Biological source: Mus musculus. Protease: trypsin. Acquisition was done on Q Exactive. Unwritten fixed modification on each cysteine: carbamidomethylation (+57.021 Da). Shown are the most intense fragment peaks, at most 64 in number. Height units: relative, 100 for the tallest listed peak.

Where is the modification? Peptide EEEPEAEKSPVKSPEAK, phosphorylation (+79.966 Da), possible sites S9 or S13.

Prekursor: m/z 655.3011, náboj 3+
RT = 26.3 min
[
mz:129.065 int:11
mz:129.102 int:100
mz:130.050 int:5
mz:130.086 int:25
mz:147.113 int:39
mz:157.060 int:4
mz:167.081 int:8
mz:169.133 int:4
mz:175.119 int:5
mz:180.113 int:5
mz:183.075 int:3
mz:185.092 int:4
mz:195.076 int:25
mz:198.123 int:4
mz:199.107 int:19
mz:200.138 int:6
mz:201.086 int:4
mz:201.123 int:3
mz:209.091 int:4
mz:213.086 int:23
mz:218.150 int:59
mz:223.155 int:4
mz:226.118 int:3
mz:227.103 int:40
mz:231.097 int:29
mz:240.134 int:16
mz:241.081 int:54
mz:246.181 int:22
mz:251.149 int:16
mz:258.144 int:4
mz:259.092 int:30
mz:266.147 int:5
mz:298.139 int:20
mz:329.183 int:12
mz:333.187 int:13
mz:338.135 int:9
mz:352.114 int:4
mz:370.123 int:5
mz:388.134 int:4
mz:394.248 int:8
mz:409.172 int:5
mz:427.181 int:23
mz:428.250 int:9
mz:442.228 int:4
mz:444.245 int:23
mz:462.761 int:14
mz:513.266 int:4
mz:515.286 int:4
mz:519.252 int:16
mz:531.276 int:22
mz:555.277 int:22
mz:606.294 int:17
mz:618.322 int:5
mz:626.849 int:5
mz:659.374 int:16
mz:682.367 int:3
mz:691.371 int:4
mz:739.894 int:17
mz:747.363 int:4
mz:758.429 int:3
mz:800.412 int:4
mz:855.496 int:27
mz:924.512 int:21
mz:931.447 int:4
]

The assignment to S9 agrees with y5 at 531.276, y6 at 659.374 and y8 at 855.496, while the assignment to S13 does not. The modification sits at S9, so the peptide is EEEPEAEKS(ph)PVKSPEAK.

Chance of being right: 0.99
Marked peaks: 129.102 y1-H2O; 130.086 y1-NH3; 147.113 y1; 167.081 internal SP-H2O; 183.075 internal EA-H2O; 185.092 internal SP; 199.107 internal EP-CO; 200.138 y2-H2O; 201.086 internal EA; 201.123 y2-NH3; 209.091 internal EP-H2O; 218.150 y2; 227.103 internal EP; 231.097 a2; 240.134 internal EK-H2O; 241.081 b2-H2O; 258.144 internal EK; 259.092 b2; 298.139 internal PEA; 329.183 y3-H2O; 370.123 b3-H2O; 388.134 b3; 427.181 internal EPEA; 428.250 y8++; 442.228 internal KSPE; 444.245 y4; 462.761 y9-H3PO4++; 513.266 y5-H2O; 531.276 y5; 555.277 internal PEAEK; 626.849 y12-H3PO4++; 659.374 y6; 691.371 y13-H3PO4++; 739.894 y14-H3PO4++; 855.496 y8; 924.512 y9-H3PO4